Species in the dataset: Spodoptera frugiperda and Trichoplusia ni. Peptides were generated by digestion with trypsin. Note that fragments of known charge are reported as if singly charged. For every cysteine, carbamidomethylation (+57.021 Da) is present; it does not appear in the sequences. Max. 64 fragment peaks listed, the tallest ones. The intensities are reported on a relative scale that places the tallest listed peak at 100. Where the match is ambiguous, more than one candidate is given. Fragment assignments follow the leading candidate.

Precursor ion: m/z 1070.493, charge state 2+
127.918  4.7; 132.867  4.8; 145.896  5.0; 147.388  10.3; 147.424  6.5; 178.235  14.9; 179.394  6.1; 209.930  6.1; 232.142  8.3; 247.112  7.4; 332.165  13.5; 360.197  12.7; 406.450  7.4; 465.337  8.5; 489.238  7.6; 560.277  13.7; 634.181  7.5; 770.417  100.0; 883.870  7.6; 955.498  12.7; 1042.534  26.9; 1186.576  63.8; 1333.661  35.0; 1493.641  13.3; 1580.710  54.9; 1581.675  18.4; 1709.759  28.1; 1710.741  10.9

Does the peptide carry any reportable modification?
Yes: oxidation on M3.

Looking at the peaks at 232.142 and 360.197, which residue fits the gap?
The interval measures 128.055 and matches glutamine (Q), residue mass 128.059.

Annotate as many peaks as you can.
232.142 is y2, 247.112 is internal-M[Oxidation]V, 332.165 is b3, 360.197 is y3, 489.238 is y4, 560.277 is b5, 770.417 is y7, 955.498 is y9, 1042.534 is y10, 1186.576 is y12, 1333.661 is y13, 1580.710 is b15, 1709.759 is y16

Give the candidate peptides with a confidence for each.
#1 IAM[Oxidation]VESCFGSSGQPLAEQGR: secure, 99%

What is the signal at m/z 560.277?
m/z 560.277, ion b5, the first 5 residues (IAMVE), charge 1+.

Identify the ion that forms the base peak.
m/z: 770.417 | Ion: y7 | Description: the last 7 residues (PLAEQGR), charge 1+

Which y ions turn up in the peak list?
y2, y3, y4, y7, y9, y10, y12, y13 and y16.